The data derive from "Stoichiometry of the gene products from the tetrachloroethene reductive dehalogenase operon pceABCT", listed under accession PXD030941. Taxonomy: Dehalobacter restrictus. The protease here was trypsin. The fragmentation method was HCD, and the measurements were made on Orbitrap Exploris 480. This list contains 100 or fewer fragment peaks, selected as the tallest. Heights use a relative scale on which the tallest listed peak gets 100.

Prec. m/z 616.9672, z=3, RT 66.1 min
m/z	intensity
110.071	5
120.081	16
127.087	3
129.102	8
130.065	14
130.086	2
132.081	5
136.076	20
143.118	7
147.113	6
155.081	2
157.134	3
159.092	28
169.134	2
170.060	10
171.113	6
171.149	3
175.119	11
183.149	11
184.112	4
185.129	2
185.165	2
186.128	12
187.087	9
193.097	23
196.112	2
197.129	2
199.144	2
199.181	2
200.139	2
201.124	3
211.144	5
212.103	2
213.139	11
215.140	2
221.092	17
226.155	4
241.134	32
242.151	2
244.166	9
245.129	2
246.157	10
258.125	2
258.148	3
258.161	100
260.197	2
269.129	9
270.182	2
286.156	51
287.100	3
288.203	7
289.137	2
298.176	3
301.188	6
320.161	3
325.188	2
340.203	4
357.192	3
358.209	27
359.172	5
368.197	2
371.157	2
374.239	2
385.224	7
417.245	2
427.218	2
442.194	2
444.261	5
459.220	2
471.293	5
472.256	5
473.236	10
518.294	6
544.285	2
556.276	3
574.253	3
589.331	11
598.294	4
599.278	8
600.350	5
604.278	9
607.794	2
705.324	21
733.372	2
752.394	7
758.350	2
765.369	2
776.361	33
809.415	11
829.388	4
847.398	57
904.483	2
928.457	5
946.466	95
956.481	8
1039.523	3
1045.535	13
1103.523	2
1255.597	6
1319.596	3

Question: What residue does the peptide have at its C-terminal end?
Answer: R = arginine.

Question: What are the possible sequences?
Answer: GYVPLSEM(+15.99)FGYATELR (99%)

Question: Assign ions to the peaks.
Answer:
175.119: y1 +R
288.203: y2 +L
417.245: y3 +E
518.294: y4 +T
589.331: y5 +A
752.394: y6 +Y
809.415: y7 +G
956.481: y8 +F
1103.523: y9 +M(+15.99)
1319.596: y11 +SE
765.369: y13++ +PL
221.092: b2 +GY
320.161: b3 +V
1039.523: y9-CH4SO
1255.597: y11-CH4SO
733.372: y13-CH4SO++
193.097: a2
120.081: Imm-F
136.076: Imm-Y

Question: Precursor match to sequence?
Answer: The computed m/z is 616.9661; the error is therefore +1.8 ppm.

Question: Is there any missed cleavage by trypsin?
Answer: No missed sites.

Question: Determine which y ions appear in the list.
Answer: y1, y2, y3, y4, y5, y6, y7, y8, y9, y11 and y13.

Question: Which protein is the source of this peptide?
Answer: Elongation factor G (fusA, A0A857DG05), residues 643 to 658.